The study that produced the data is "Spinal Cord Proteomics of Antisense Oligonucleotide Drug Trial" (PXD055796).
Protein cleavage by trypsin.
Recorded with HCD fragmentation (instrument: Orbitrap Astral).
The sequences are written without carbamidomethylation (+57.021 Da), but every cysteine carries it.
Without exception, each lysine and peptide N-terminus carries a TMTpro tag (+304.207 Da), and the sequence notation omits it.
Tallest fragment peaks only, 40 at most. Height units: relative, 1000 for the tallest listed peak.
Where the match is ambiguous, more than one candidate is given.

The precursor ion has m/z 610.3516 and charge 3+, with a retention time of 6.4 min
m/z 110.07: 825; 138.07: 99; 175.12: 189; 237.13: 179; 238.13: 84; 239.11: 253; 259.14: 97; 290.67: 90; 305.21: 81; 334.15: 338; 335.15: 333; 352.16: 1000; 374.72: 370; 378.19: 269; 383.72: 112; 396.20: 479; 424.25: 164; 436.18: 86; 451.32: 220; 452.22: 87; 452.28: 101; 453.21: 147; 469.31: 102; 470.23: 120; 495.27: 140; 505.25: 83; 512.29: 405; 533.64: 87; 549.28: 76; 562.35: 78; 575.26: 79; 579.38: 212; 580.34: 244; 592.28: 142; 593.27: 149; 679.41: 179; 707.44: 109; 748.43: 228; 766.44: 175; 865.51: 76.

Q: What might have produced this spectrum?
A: FQVSVAADGAQK (99%)

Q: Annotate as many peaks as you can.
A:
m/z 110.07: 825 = n/a; 138.07: 99 = n/a; 175.12: 189 = n/a; 237.13: 179 = n/a; 238.13: 84 = n/a; 239.11: 253 = n/a; 259.14: 97 = n/a; 290.67: 90 = n/a; 305.21: 81 = cleaved tag; 334.15: 338 = n/a; 335.15: 333 = n/a; 352.16: 1000 = n/a; 374.72: 370 = n/a; 378.19: 269 = n/a; 383.72: 112 = n/a; 396.20: 479 = n/a; 424.25: 164 = n/a; 436.18: 86 = n/a; 451.32: 220 = y1; 452.22: 87 = n/a; 452.28: 101 = b1; 453.21: 147 = n/a; 469.31: 102 = n/a; 470.23: 120 = n/a; 495.27: 140 = n/a; 505.25: 83 = n/a; 512.29: 405 = n/a; 533.64: 87 = n/a; 549.28: 76 = n/a; 562.35: 78 = y2-NH3; 575.26: 79 = n/a; 579.38: 212 = y2; 580.34: 244 = b2; 592.28: 142 = n/a; 593.27: 149 = n/a; 679.41: 179 = b3; 707.44: 109 = y4; 748.43: 228 = b4-H2O; 766.44: 175 = b4; 865.51: 76 = b5.